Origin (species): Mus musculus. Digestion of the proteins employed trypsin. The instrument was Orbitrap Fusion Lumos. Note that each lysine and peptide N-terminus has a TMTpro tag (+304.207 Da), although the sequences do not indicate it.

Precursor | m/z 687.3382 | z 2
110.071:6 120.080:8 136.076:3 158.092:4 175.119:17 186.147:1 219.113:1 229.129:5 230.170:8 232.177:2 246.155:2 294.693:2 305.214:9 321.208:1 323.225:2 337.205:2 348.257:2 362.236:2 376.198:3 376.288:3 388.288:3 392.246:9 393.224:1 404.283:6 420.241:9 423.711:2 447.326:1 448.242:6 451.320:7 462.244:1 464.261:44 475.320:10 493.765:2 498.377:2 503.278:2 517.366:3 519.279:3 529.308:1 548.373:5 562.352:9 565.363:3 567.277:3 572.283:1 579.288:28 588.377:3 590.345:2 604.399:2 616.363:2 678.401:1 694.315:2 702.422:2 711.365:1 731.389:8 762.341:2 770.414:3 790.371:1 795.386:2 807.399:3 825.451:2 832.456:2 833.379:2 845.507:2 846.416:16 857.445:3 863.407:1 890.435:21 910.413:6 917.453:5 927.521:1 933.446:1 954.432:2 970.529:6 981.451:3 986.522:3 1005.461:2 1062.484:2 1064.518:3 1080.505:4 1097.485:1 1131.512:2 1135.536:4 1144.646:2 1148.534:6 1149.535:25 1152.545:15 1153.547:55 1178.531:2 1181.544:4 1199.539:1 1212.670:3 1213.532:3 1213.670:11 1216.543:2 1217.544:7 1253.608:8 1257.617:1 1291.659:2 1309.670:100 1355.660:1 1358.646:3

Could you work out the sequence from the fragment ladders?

With m/z 687.3382 and charge 2+, the precursor has a neutral mass of 1372.662 Da.

y-ion series, C-terminus onward, starting at 19.018 (water plus a proton):
y1 175.119: +156.101 = R
y2 246.155: +71.036 = A
y3 393.224: +147.069 = F
y4 464.261: +71.037 = A
y5 579.288: +115.027 = D
y6 694.315: +115.027 = D
y7 807.399: +113.084 = L/I
y8 954.432: +147.033 = M(+15.99)
From: last y ion; to: whole peptide (MH+); difference: 419.24 = D with the terminal +304.21

b series, N-terminal end first, starting from the mass of a proton (1.007):
b1 420.241: +419.234 = D with the terminal +304.21
b2 567.277: +147.036 = M(+15.99)
b4 795.386: +228.109 = a gap that fits D + L/I, or E + V, or M + P (order open)
b5 910.413: +115.027 = D
b6 981.451: +71.038 = A
MH+ - H2O - last b ion: 374.21 = an unread stretch

Answer: the peptide is DM[Oxidation]IDDAFAR, with calculated mass 1372.662 Da. The steps do not tell L from I, so the letters chosen there are not shown by the ladders.

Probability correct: 0.99
What each peak is: y4 (464.261), y5 (579.288), y8-64 (890.435), y1 (175.119), b5-64 (846.416), b1 (420.241), a1 (392.246), intact tag (305.214), immonium F (120.080), b4-64 (731.389), b5 (910.413), b6-64 (917.453), y2-17 (229.129), b8-18 (1181.544), y1-17 (158.092), b6 (981.451), b7-64 (1064.518), y3-17 (376.198), b2 (567.277), y7 (807.399), y6 (694.315), b3-64 (616.363), b2-64 (503.278), b4 (795.386), y2 (246.155), y8 (954.432), y7-17 (790.371), y3 (393.224)